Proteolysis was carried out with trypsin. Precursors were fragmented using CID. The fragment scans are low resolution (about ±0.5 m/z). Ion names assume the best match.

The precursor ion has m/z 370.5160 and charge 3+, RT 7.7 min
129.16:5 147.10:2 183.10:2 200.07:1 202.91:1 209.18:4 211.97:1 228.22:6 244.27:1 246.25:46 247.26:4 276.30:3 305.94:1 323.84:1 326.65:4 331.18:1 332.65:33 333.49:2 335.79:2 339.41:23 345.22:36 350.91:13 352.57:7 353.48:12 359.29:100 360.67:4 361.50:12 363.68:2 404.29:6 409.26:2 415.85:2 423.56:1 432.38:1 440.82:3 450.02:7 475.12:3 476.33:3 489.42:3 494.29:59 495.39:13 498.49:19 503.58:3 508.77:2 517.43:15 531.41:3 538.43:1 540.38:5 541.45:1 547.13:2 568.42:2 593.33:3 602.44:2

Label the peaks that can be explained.
* 276.30 = y2
* 404.29 = y3
* 517.43 = y4
* 450.02 = y7^2
* 498.49 = y8^2
* 332.65 = y8^3
* 593.33 = b5
* 353.48 = b6^2

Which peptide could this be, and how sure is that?
NPDHELQTR
Estimated confidence: 0.95